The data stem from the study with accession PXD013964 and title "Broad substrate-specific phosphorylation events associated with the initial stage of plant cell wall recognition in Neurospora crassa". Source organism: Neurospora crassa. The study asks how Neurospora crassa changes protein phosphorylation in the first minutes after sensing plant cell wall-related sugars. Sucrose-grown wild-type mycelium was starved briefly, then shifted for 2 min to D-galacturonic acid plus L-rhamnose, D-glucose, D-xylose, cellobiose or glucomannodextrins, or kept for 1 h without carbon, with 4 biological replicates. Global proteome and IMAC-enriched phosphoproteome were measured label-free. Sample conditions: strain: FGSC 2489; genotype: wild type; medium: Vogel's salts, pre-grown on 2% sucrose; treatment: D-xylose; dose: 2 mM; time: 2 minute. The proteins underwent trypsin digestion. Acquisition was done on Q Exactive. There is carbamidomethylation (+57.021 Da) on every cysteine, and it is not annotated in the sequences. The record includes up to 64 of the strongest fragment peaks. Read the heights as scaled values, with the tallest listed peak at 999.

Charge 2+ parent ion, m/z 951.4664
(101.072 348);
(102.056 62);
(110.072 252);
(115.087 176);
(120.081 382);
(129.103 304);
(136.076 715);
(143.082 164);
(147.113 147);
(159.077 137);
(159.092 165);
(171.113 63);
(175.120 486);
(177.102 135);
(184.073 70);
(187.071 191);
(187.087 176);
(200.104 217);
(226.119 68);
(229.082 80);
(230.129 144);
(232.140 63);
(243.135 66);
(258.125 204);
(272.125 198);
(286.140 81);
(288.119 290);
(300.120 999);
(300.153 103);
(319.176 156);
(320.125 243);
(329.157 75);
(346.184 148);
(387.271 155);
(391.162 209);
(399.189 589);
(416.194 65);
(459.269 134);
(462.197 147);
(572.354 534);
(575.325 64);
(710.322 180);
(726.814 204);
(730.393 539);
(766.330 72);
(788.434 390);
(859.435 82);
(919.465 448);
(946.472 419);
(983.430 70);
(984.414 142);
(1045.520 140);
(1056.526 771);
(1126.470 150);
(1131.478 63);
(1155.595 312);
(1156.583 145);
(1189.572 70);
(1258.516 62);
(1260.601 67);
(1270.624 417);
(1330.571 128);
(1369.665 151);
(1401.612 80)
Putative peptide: AAGFDAVDVHMTDIINGR
Chance of being right: 99%
Matched intensity: 42%
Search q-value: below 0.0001
Source protein: Phosphoribosylformylglycinamidine synthase (NCU08685, Q7S8V0)
Organism: Neurospora crassa
Neutral mass: 1900.918 Da
Residues the ladder does not order: F4-D5, T12-D13
Matched peaks: imm. H (110.072) | a2 (115.087) | imm. F (120.081) | b2 (143.082) | y1 (175.120) | b3 (200.104) | y2 (232.140) | int(DAV) (286.140) | int(GFD) (320.125) | b4-H2O (329.157) | y3 (346.184) | int(AGFD) (391.162) | y4 (459.269) | b5 (462.197) | y5 (572.354) | y7 (788.434) | y8 (919.465) | y9 (1056.526) | y10 (1155.595) | y11 (1270.624) | b13 (1330.571) | y12 (1369.665)